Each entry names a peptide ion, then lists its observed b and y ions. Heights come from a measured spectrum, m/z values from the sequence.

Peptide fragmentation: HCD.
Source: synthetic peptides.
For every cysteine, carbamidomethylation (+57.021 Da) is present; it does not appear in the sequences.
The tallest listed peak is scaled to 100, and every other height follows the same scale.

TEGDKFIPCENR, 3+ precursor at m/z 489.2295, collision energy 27
175.119 / 3 = y1, 231.098 / 20 = b2, 289.162 / 5 = y2, 338.148 / 51 = y5 2+, 418.204 / 4 = y3, 531.241 / 5 = b5, 532.271 / 6 = y8 2+, 578.235 / 15 = y4,
589.785 / 2 = y9 2+, 618.296 / 34 = y10 2+, 675.288 / 100 = y5, 678.309 / 23 = b6, 682.817 / 11 = y11 2+, 788.372 / 10 = y6, 791.393 / 13 = b7, 935.440 / 7 = y7

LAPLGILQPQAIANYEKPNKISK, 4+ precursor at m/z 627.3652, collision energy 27
147.113 / 2 = y1, 185.128 / 14 = b2, 234.145 / 3 = y2, 282.181 / 3 = b3, 347.229 / 1 = y3, 395.265 / 1 = b4, 407.761 / 1 = y7 2+, 452.287 / 7 = b5,
468.933 / 3 = y12 3+, 553.814 / 2 = y9 2+, 565.371 / 25 = b6, 567.649 / 84 = y15 3+, 610.335 / 1 = y16 3+, 610.835 / 7 = y10 2+, 646.354 / 18 = y11 2+, 648.030 / 1 = y17 3+,
678.455 / 7 = b7, 686.420 / 4 = y6, 702.896 / 15 = y12 2+, 738.414 / 37 = y13 2+, 774.778 / 20 = y21 3+, 802.444 / 8 = y14 2+, 806.513 / 5 = b8, 850.970 / 100 = y15 2+,
914.999 / 3 = y16 2+, 971.541 / 5 = y17 2+, 1056.594 / 3 = y19 2+, 1291.700 / 1 = y11

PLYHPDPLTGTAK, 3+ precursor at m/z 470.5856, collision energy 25
147.113 / 5 = y1, 211.144 / 10 = b2, 218.150 / 2 = y2, 239.137 / 1 = y5 2+, 256.137 / 3 = b4 2+, 304.663 / 1 = b5 2+, 319.198 / 1 = y3, 344.205 / 29 = y7 2+,
362.177 / 100 = b6 2+, 374.207 / 5 = b3, 376.219 / 5 = y4, 401.719 / 1 = y8 2+, 410.703 / 7 = b7 2+, 450.245 / 40 = y9 2+, 467.245 / 4 = b8 2+, 477.267 / 17 = y5,
511.266 / 23 = b4, 517.769 / 2 = b9 2+, 518.775 / 9 = y10 2+, 546.280 / 2 = b10 2+, 590.351 / 5 = y6, 596.803 / 1 = b11 2+, 600.306 / 22 = y11 2+, 632.322 / 1 = b12 2+,
656.848 / 32 = y12 2+, 687.404 / 79 = y7, 723.346 / 14 = b6, 802.430 / 6 = y8, 820.399 / 2 = b7, 899.483 / 22 = y9, 933.483 / 2 = b8, 1036.542 / 1 = y10,
1091.552 / 1 = b10

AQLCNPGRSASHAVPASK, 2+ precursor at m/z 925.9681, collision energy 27
200.103 / 4 = b2, 234.145 / 7 = y2, 402.235 / 100 = y4, 501.303 / 7 = y5, 572.340 / 7 = y6, 640.302 / 6 = b12 2+, 675.820 / 29 = b13 2+, 709.399 / 3 = y7,
725.354 / 42 = b14 2+, 809.399 / 6 = b16 2+, 826.420 / 5 = y16 2+, 852.915 / 6 = b17 2+, 1055.505 / 4 = b10, 1264.676 / 4 = y13, 1279.596 / 7 = b12, 1350.633 / 12 = b13,
1449.702 / 91 = b14

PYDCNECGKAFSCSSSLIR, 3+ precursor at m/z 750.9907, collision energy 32
175.119 / 28 = y1, 261.123 / 35 = b2, 288.203 / 7 = y2, 376.150 / 34 = b3, 411.711 / 6 = y7 2+, 455.227 / 6 = y8 2+, 488.319 / 11 = y4, 528.761 / 4 = y9 2+,
536.181 / 10 = b4, 575.351 / 17 = y5, 598.229 / 22 = b10 2+, 628.327 / 10 = y11 2+, 656.838 / 8 = y12 2+, 662.383 / 37 = y6, 671.763 / 8 = b11 2+, 736.853 / 26 = y13 2+,
779.266 / 15 = b6, 801.374 / 11 = y14 2+, 822.414 / 45 = y7, 858.396 / 13 = y15 2+, 909.446 / 100 = y8, 938.411 / 38 = y16 2+, 995.924 / 98 = y17 2+, 1056.514 / 81 = y9,
1077.456 / 68 = y18 2+, 1124.414 / 5 = b9, 1127.551 / 86 = y10, 1255.646 / 7 = y11, 1312.668 / 16 = y12, 1472.698 / 7 = y13, 1601.741 / 6 = y14

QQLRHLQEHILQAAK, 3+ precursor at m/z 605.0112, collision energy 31
147.113 / 100 = y1, 218.150 / 44 = y2, 257.124 / 8 = b2, 289.187 / 25 = y3, 388.730 / 15 = b6 2+, 390.740 / 35 = y7 2+, 417.246 / 14 = y4, 452.759 / 16 = b7 2+,
455.261 / 6 = y8 2+, 517.281 / 19 = b8 2+, 526.310 / 10 = b4, 530.330 / 49 = y5, 575.833 / 10 = y10 2+, 585.810 / 86 = b9 2+, 642.352 / 69 = b10 2+, 663.369 / 26 = b5,
698.894 / 49 = b11 2+, 722.413 / 10 = y12 2+, 762.923 / 57 = b12 2+, 776.453 / 18 = b6, 778.955 / 40 = y13 2+, 780.473 / 26 = y7, 798.442 / 35 = b13 2+, 833.960 / 32 = b14 2+,
842.984 / 15 = y14 2+, 904.511 / 11 = b7, 909.515 / 24 = y8, 1033.554 / 22 = b8, 1037.574 / 10 = y9

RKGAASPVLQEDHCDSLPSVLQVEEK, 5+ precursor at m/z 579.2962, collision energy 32
147.113 / 21 = y1, 203.103 / 6 = y3 2+, 276.155 / 32 = y2, 285.203 / 2 = b2, 286.169 / 5 = b6 2+, 316.666 / 3 = y5 2+, 334.696 / 37 = b7 2+, 342.225 / 2 = b3,
373.208 / 17 = y6 2+, 384.230 / 42 = b8 2+, 405.198 / 26 = y3, 413.262 / 1 = b4, 422.742 / 5 = y7 2+, 440.772 / 25 = b9 2+, 484.299 / 8 = b5, 504.266 / 68 = y4,
504.801 / 12 = b10 2+, 514.785 / 46 = y9 2+, 555.599 / 20 = b15 3+, 569.322 / 5 = b11 2+, 571.327 / 28 = y10 2+, 571.331 / 28 = b6, 584.609 / 31 = b16 3+, 622.304 / 3 = b17 3+,
626.836 / 2 = b12 2+, 632.325 / 71 = y5, 654.655 / 2 = b18 3+, 668.384 / 3 = b7, 672.356 / 1 = y12 2+, 683.665 / 2 = b19 3+, 695.365 / 10 = b13 2+, 745.409 / 86 = y6,
767.452 / 20 = b8, 775.381 / 6 = b14 2+, 832.894 / 34 = b15 2+, 844.477 / 20 = y7, 876.410 / 100 = b16 2+, 878.415 / 6 = y15 2+, 880.536 / 9 = b9, 931.509 / 26 = y8,
932.952 / 82 = b17 2+, 1008.595 / 2 = b10, 1024.995 / 6 = b19 2+, 1028.562 / 15 = y9, 1074.529 / 1 = b20 2+, 1137.637 / 2 = b11, 1252.664 / 6 = b12

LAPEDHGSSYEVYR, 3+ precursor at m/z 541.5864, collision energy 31
175.119 / 10 = y1, 185.128 / 22 = b2, 338.182 / 8 = y2, 365.182 / 2 = y5 2+, 437.251 / 14 = y3, 549.254 / 10 = y9 2+, 566.293 / 17 = y4, 606.768 / 12 = y10 2+,
663.310 / 2 = b6, 671.289 / 9 = y11 2+, 719.815 / 100 = y12 2+, 729.357 / 7 = y5, 755.334 / 14 = y13 2+, 816.389 / 6 = y6, 903.421 / 4 = y7, 960.442 / 13 = y8,
1097.501 / 3 = y9, 1212.528 / 2 = y10

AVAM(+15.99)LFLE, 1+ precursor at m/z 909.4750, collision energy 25
171.113 / 1 = b2, 242.150 / 10 = b3, 389.185 / 40 = b4, 502.269 / 65 = b5, 521.297 / 13 = y4, 649.338 / 100 = b6, 668.332 / 11 = y5, 739.370 / 11 = y6,
762.422 / 63 = b7